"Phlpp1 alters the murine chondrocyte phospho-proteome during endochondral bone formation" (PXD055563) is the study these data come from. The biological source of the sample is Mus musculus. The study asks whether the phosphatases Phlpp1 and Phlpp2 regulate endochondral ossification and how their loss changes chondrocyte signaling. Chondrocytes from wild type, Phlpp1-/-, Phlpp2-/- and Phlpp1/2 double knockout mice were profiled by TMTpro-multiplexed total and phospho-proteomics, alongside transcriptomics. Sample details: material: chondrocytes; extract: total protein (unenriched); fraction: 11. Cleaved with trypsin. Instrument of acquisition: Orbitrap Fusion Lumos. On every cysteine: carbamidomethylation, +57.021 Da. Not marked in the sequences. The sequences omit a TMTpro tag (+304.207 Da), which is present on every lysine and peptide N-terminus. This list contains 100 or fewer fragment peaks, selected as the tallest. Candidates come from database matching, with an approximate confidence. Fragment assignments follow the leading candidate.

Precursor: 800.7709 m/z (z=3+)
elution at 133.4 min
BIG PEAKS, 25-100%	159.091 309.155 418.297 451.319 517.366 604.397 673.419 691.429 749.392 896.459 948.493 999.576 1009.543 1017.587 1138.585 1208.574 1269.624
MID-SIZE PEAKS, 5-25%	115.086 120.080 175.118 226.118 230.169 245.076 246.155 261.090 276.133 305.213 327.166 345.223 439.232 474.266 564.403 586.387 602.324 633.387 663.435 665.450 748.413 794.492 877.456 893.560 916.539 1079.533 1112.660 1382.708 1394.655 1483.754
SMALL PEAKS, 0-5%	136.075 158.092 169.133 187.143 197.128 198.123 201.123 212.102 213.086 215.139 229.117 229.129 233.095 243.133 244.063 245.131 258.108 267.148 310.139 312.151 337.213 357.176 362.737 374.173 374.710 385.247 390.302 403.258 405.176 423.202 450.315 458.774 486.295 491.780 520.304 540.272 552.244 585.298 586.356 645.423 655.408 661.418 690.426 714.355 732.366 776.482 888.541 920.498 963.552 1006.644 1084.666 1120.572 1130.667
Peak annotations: 159.091 [Imm-W], 305.213 [cleaved tag], 451.319 [y1], 520.304 [b3], 564.403 [y2], 633.387 [b4], 665.450 [y3], 748.413 [b5], 776.482 [y4-H2O], 794.492 [y4], 877.456 [b6], 893.560 [y5], 920.498 [a7], 948.493 [b7], 1006.644 [y6], 1079.533 [b8], 1208.574 [b9], 1394.655 [b10]
Assignment: GTGLDEAMEWLVETLK
How sure: high, 99%
Formula: C95[13C]14H176N20[15N]4O33S
Calculated mass: 2399.2903 Da
Intensity explained: 21%
Bond coverage: 13 of 15
Protein: ADP-ribosylation factor-like protein 1 (Arl1, P61211)
Precursor neutral mass: 2399.291 Da
Residues whose order the peaks leave open: G1-G3
Apparently also in the isolation window: LVSSPQTIMELFFQEVAR (3+, m/z 800.44): 175.118 [y1], 246.155 [y2], 345.223 [y3], 474.266 [y4], 517.366 [b2], 602.324 [y5], 604.397 [b3], 691.429 [b4], 749.392 [y6], 896.459 [y7], 916.539 [b6], 1009.543 [y8], 1017.587 [b7], 1130.667 [b8], 1138.585 [y9], 1269.624 [y10], 1382.708 [y11], 1483.754 [y12]